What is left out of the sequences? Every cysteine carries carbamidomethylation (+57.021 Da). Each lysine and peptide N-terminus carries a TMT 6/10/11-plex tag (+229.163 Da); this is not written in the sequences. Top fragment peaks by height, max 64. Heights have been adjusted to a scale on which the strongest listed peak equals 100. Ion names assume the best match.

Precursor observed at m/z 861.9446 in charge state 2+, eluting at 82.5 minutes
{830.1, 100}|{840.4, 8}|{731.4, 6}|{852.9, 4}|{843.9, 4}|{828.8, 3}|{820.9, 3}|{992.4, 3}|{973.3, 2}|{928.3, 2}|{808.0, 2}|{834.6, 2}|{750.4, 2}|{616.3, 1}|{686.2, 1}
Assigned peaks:
b4+	731.4
precursor-H2O++	852.9
y8+	992.4
b6+	973.3
b3+	616.3
Best hit: QEEDLETM[Oxidation]TILR 90%
Modifications: oxidation on M8 | Monoisotopic mass: 1721.8709 Da | Intensity explained: 11% | Bonds covered: 3 of 11 | Protein: Optineurin (OPTN, Q96CV9) | Location: 454-465 | Organism: Homo sapiens | Measured neutral mass: 1721.875 Da

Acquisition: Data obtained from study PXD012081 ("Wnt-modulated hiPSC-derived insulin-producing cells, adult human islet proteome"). The origin of the sample is Homo sapiens. The digestion used trypsin. How were the spectra acquired? On Orbitrap Fusion, using CID. Low-resolution MS/MS; allow 0.5 m/z on fragment masses.